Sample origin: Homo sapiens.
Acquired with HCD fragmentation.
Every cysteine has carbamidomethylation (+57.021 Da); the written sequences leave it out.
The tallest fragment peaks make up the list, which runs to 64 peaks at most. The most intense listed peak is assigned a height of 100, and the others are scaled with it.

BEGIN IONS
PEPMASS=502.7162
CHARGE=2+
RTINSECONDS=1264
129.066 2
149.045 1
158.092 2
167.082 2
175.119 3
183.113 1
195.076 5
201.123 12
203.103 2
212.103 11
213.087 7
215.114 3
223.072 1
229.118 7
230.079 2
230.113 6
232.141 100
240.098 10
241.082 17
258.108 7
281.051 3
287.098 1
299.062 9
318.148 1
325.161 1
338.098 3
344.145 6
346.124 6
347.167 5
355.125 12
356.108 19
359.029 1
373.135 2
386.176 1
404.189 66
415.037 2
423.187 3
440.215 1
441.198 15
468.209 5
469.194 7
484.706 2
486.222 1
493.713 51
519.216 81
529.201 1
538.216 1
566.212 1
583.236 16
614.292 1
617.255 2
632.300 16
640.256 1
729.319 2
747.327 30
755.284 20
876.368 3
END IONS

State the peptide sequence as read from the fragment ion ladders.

With m/z 502.7162 and charge 2+, the precursor has a neutral mass of 1003.418 Da.

Start at 19.018 (water plus a proton) and follow the y series from the C-terminus:
y1 175.119: +156.101 = R
y2 232.141: +57.022 = G
y3 347.167: +115.026 = D
y4 404.189: +57.022 = G
y5 519.216: +115.027 = D
y6 632.300: +113.084 = L/I
y7 747.327: +115.027 = D
y8 876.368: +129.041 = E
From the final y ion to the whole peptide (MH+): 128.06 = Q

Here is the b series, read from the N-terminus and starting from a proton (1.007):
b2 258.108: +257.101 = possibly A + W, or C(+57.02) + P, or E + Q (order not shown)
b3 373.135: +115.027 = D
b4 486.222: +113.087 = L/I

Sequence matched: QEDLDGDGR (theoretical mass 1003.421 Da). The mass differences alone cannot distinguish L from I.

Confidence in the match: 99%
Fragment matches: y1-NH3 158.092, y1 175.119, internal-DL-CO 201.123, y2-NH3 215.114, internal-DL 229.118, internal-GDG 230.079, a2 230.113, y2 232.141, b2-H2O 240.098, b2-NH3 241.082, b2 258.108, internal-DLD 344.145, y3 347.167, b3-H2O 355.125, b3-NH3 356.108, b3 373.135, y4-H2O 386.176, y4 404.189, b4-H2O 468.209, b4-NH3 469.194, b4 486.222, precursor-H2O(2+) 493.713, y5 519.216, b5-H2O 583.236, y6-H2O 614.292, y6 632.300, b6-H2O 640.256, y7-H2O 729.319, y7 747.327, b7-H2O 755.284, y8 876.368